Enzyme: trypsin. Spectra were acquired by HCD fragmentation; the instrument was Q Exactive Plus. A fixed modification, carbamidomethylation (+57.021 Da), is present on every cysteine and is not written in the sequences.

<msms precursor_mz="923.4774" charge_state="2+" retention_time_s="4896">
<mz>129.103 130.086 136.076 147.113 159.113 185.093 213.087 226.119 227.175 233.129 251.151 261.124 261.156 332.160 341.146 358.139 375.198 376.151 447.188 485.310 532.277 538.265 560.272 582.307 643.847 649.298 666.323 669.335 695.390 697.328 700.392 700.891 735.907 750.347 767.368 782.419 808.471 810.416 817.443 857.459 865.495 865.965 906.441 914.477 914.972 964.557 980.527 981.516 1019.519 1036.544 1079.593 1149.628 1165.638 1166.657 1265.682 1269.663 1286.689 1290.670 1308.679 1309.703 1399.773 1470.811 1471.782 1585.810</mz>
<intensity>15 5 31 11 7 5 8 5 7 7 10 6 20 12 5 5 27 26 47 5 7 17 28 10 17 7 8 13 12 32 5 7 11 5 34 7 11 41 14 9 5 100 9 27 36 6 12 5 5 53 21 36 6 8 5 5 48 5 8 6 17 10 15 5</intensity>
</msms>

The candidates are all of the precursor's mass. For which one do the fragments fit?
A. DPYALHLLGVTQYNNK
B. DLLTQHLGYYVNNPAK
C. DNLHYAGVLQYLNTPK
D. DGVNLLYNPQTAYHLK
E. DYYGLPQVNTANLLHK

Candidate A: DPYALHLLGVTQYNNK. The b and y ion matches total 25 for A, 2 for B, 2 for C, 2 for D and 2 for E.

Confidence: very high
Peaks accounted for:
- 129.103: y1-H2O+
- 130.086: y1-NH3+
- 136.076: immonium Y
- 147.113: y1+
- 185.093: a2+
- 213.087: b2+
- 227.175: int LL
- 233.129: int PY-CO
- 251.151: int LH
- 261.124: int PY
- 261.156: y2+
- 332.160: int PYA
- 358.139: b3-H2O+
- 375.198: y3+
- 376.151: b3+
- 447.188: b4+
- 532.277: a5+
- 538.265: y4+
- 560.272: b5+
- 582.307: int PYALH
- 643.847: y11++
- 649.298: y5-NH3+
- 666.323: y5+
- 669.335: a6+
- 695.390: int PYALHL
- 697.328: b6+
- 700.392: y12++
- 700.891: y12++ isotope
- 735.907: y13++
- 750.347: y6-NH3+
- 767.368: y6+
- 782.419: a7+
- 810.416: b7+
- 817.443: y14++
- 857.459: y15-NH3++
- 865.965: y15++
- 906.441: y8-NH3+
- 914.477: parent-H2O++
- 914.972: parent-NH3++
- 980.527: b9+
- 1019.519: y9-NH3+
- 1036.544: y9+
- 1079.593: b10+
- 1149.628: y10+
- 1269.663: y11-NH3+
- 1286.689: y11+
- 1399.773: y12+
- 1470.811: y13+
- 1585.810: b14+